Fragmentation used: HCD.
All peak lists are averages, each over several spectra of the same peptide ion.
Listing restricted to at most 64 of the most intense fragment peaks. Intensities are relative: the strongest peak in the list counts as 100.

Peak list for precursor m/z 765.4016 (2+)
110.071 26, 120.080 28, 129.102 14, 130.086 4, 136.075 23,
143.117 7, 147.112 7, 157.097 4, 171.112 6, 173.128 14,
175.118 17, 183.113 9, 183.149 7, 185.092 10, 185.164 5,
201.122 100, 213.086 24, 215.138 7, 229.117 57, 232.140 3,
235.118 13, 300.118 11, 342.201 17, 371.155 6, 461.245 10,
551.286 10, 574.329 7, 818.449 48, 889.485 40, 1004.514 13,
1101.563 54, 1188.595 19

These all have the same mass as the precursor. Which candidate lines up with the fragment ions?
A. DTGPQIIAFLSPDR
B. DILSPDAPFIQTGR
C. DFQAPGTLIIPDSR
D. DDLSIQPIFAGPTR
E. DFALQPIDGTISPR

Chosen: B (DILSPDAPFIQTGR). How many b and y ions match? 2 for A, 12 for B, 1 for C, 1 for D and 1 for E.

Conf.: 0.99
Ion assignments:
ion	m/z
a(2)+	201.122
b(2)+	229.117
y(10)+	1101.563
y(7)+	818.449
y(8)+	889.485
imm(F)	120.080
int(PD)	213.086
y(11)+	1188.595
y(1)+	175.118
b(3)+	342.201
y(9)+	1004.514
int(SPD)	300.118
y(10)++	551.286
int(SP)	185.092
y(4)+	461.245
y(5)+	574.329
int(SPDA)	371.155
int(SP-CO)	157.097
y(2)+	232.140